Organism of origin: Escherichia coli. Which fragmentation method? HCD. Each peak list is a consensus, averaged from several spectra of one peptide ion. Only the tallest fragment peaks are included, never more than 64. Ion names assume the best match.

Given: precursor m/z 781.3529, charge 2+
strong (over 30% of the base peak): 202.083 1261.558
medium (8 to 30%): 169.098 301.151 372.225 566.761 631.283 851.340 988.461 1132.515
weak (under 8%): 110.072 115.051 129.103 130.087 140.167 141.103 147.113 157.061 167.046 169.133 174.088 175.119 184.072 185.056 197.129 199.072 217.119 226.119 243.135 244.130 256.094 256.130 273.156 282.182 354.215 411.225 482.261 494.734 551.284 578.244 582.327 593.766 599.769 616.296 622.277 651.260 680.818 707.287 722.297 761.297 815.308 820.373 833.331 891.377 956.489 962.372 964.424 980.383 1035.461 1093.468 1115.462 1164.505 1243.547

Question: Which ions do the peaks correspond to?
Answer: y1 147.113 | y3 372.225 | y5 851.340 | y6 980.383 | y7 1093.468 | y8 1164.505 | y9 1261.558 | y9²⁺ 631.283 | y10²⁺ 680.818 | b2 202.083 | b3 301.151 | b6 582.327 | y1-H2O 129.103 | y1-NH3 130.087 | y3-H2O 354.215 | y6-H2O 962.372 | y9-H2O 1243.547 | y9-H2O²⁺ 622.277 | b2-H2O 184.072 | b2-NH3 185.056 | a2 174.088 | a3 273.156 | int. PA-CO 141.103 | int. PA 169.098 | int. VP-CO 169.133 | int. VP 197.129 | int. PQ 226.119 | int. LE 243.135 | int. PAL 282.182 | int. PALE 411.225 | int. PALEA 482.261

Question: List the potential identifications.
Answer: SNVPALEAC(gsh)PQK, probability 99%